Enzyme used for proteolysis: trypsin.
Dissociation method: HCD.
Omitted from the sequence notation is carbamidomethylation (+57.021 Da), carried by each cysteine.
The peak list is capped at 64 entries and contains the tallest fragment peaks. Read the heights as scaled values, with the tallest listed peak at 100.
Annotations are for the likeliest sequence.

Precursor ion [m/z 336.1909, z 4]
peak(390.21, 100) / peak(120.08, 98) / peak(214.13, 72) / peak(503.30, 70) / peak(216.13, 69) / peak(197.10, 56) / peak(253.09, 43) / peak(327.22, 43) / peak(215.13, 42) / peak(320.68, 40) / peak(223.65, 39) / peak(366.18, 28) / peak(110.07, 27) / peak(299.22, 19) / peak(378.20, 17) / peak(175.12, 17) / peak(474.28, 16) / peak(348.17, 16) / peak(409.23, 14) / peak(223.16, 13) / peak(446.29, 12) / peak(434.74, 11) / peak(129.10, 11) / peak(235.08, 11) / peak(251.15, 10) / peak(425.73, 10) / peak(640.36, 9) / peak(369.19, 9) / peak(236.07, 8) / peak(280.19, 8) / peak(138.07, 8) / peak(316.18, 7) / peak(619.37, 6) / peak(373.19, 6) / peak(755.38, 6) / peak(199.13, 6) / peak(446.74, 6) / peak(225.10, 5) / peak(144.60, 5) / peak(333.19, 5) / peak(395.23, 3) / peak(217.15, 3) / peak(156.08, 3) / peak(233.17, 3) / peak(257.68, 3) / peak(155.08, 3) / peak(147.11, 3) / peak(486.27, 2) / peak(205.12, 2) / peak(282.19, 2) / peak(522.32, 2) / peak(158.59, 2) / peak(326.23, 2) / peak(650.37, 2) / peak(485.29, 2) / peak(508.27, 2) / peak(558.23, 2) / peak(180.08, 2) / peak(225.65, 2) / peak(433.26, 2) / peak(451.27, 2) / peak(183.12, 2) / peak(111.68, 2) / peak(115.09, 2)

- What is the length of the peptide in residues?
  Length: 12 residues.

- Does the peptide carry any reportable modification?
  The answer is no.

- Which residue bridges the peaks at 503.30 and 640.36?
  A gap of 137.06 fits histidine (H), residue mass 137.06.

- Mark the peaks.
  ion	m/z
y1+ +R	175.12
y3+ +GT	333.19
y4+ +G	390.21
y5+ +I	503.30
y6+ +H	640.36
y6++	320.68
y7+ +D	755.38
y7++	378.20
y8++ +L	434.74
y9++ +F	508.27
b2+ +GR	214.13
b3+ +I	327.22
b4+ +F	474.28
y4-NH3+	373.19
y5-H2O+	485.29
y5-NH3+	486.27
y7-H2O++	369.19
y8-H2O++	425.73
b2-NH3+	197.10
a3+	299.22
a4+	446.29
internal-HI-CO	223.16
internal-DH-CO	225.10
internal-HI	251.15
internal-DH	253.09
internal-LDH	366.18
immonium H	110.07
immonium F	120.08

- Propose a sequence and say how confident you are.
  #1 GRIFLDHIGGTR (99%)

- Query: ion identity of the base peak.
  The ion at m/z 390.21 is y4+, corresponding to the last 4 residues (GGTR), charge 1+.

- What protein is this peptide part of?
  Protein yippee-like 5 (YPEL5, P62699), residues 2 to 13.

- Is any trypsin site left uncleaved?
  No cut occurred after R2, so the count is 1.

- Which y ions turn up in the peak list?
  y1, y3, y4, y5, y6, y7, y8 and y9.